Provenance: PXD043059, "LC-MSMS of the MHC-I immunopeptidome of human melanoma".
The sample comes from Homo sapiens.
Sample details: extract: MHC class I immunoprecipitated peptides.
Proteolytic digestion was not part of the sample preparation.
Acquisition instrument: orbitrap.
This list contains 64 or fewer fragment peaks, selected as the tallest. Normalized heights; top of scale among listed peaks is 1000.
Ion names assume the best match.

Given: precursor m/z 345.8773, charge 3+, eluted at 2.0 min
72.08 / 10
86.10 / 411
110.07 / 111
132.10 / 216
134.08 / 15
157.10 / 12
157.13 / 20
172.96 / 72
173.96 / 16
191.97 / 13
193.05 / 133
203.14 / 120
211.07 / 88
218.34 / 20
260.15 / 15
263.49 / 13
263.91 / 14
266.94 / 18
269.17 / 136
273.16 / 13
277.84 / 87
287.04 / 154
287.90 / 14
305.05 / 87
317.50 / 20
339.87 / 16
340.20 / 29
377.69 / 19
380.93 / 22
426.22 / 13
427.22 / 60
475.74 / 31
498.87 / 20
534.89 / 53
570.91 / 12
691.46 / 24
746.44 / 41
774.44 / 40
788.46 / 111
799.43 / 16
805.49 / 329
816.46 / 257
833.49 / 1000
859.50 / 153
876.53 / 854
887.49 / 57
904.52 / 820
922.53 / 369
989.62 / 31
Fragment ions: 86.10: L/I immonium, 110.07: H immonium, 132.10: y(1), 203.14: y(2), 339.87: prec-H2O+++, 805.49: a(7), 816.46: b(7)-NH3, 833.49: b(7), 876.53: a(8), 887.49: b(8)-NH3, 904.52: b(8)
Candidate: RPRKTGHAL - high, 90%
Modifications: none
Calculated monoisotopic mass: 1034.6097 Da
Matched intensity: 68%
Backbone bonds with an ion: 2 of 8
Protein: Ectoderm-neural cortex protein 1 (ENC1, O14682)
Protein positions: 289-297
Observed mass: 1034.610 Da